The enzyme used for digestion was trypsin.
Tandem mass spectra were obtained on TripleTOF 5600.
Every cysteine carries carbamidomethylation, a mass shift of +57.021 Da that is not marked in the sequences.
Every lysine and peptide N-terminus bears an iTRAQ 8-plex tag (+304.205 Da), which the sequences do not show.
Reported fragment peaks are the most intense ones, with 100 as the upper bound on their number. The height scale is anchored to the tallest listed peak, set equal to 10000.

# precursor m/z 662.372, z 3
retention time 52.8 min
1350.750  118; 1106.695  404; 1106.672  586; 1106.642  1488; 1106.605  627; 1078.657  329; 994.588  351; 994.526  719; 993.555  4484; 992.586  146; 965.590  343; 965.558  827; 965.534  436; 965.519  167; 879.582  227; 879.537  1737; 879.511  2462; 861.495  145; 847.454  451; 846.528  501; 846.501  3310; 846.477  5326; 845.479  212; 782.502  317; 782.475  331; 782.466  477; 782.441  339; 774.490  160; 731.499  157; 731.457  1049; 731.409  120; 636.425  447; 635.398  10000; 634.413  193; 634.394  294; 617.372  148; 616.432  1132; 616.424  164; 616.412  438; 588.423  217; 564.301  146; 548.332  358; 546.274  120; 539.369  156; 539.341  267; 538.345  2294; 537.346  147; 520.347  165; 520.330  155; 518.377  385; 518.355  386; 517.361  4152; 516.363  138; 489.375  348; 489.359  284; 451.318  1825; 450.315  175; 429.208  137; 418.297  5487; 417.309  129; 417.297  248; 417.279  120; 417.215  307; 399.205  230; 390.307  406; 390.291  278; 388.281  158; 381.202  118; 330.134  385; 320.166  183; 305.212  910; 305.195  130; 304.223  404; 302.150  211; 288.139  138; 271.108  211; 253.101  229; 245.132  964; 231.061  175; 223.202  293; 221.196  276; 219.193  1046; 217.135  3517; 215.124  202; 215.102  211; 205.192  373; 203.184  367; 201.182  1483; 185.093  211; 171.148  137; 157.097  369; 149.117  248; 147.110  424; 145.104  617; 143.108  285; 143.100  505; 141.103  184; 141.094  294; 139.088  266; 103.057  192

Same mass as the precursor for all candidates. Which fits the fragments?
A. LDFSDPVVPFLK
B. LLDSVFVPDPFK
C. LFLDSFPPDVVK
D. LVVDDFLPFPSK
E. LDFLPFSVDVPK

Answer: D

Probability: 99%
What each peak is: 635.398 is y3+, 418.297 is b1+, 846.477 is b5+, 993.555 is b6+, 517.361 is b2+, 538.345 is y2+, 451.318 is y1+, 879.537 is y5+, 1106.642 is b7+, 616.432 is b3+, 731.457 is b4+, 305.212 is whole tag, 965.558 is a6+, 390.307 is a1+, 157.097 is internal-PS-CO, 489.375 is a2+, 782.475 is y4+, 215.102 is internal-VD, 185.093 is internal-PS, 231.061 is internal-DD, 520.347 is y2-H2O+, 1350.750 is b9+